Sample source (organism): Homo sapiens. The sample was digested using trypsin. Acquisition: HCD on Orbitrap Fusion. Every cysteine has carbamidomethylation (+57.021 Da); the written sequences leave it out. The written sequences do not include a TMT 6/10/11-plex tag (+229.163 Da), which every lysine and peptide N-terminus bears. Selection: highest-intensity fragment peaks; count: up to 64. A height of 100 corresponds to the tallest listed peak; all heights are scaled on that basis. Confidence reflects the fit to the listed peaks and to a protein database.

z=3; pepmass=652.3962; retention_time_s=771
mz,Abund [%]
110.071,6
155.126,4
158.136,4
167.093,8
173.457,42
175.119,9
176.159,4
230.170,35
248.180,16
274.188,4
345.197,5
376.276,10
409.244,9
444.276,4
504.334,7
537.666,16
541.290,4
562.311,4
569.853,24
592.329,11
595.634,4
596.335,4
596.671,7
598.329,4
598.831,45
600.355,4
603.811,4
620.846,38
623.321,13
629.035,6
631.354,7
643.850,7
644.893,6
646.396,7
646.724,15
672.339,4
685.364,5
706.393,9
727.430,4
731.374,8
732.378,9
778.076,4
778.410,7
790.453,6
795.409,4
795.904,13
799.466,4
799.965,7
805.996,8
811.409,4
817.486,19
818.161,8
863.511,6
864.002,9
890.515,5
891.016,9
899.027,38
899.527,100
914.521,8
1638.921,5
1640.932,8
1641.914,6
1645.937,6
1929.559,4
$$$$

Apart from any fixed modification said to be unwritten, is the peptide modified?
No, there is none to report.

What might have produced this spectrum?
#1 DKDKNYQK | very high, 98%

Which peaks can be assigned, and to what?
230.170 whole tag, 345.197 b1, 376.276 y1, 409.244 b3++, 504.334 y2, 537.666 y7+++, 569.853 y5++, 644.893 b5++, 646.396 parent-H2O+++, 646.724 parent-NH3+++, 790.453 b7++, 799.466 b3-H2O, 805.996 y7++, 817.486 b3